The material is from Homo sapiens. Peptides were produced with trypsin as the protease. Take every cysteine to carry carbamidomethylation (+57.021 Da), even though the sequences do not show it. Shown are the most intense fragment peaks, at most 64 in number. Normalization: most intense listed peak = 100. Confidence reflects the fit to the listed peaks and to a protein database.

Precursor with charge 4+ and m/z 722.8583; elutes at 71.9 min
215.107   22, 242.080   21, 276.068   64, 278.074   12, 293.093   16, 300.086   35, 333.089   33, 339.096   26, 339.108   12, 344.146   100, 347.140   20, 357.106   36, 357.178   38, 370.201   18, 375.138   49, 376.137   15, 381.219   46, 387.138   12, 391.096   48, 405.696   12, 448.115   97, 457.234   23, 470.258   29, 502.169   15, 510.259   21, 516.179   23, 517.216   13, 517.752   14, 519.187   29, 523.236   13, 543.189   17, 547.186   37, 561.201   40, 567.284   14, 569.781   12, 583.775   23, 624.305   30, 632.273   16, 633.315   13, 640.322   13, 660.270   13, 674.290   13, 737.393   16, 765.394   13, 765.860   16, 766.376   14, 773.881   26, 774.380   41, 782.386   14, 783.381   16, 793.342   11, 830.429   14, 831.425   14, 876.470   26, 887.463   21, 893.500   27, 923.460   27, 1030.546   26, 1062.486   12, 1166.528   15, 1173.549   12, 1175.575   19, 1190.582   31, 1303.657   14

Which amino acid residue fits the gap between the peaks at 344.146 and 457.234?
Difference 113.088, in line with leucine or isoleucine (L/I) (residue mass 113.084).

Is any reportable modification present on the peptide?
The answer is no.

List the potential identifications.
DVELLGDCDVIINELCHRLGGEYAK [firm, 99%]

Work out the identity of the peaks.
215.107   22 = b2, 242.080   21 = ?, 276.068   64 = ?, 278.074   12 = ?, 293.093   16 = ?, 300.086   35 = ?, 333.089   33 = internal GDC, 339.096   26 = ?, 339.108   12 = ?, 344.146   100 = b3, 347.140   20 = ?, 357.106   36 = ?, 357.178   38 = internal INE, 370.201   18 = ?, 375.138   49 = internal CDV, 376.137   15 = ?, 381.219   46 = y3, 387.138   12 = ?, 391.096   48 = internal DCD, 405.696   12 = ?, 448.115   97 = internal GDCD, 457.234   23 = b4, 470.258   29 = ?, 502.169   15 = ?, 510.259   21 = y4, 516.179   23 = ?, 517.216   13 = internal NELC, 517.752   14 = ?, 519.187   29 = ?, 523.236   13 = ?, 543.189   17 = ?, 547.186   37 = ?, 561.201   40 = ?, 567.284   14 = y5, 569.781   12 = ?, 583.775   23 = ?, 624.305   30 = y6, 632.273   16 = ?, 633.315   13 = ?, 640.322   13 = ?, 660.270   13 = ?, 674.290   13 = ?, 737.393   16 = y7, 765.394   13 = ?, 765.860   16 = ?, 766.376   14 = ?, 773.881   26 = y13^2, 774.380   41 = y13^2+i, 782.386   14 = ?, 783.381   16 = ?, 793.342   11 = ?, 830.429   14 = y14^2, 831.425   14 = ?, 876.470   26 = y8-NH3, 887.463   21 = ?, 893.500   27 = y8, 923.460   27 = ?, 1030.546   26 = y9, 1062.486   12 = ?, 1166.528   15 = ?, 1173.549   12 = y10-NH3, 1175.575   19 = ?, 1190.582   31 = y10, 1303.657   14 = y11

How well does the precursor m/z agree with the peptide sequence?
Calculated m/z 722.8534 implies an error of +6.8 ppm.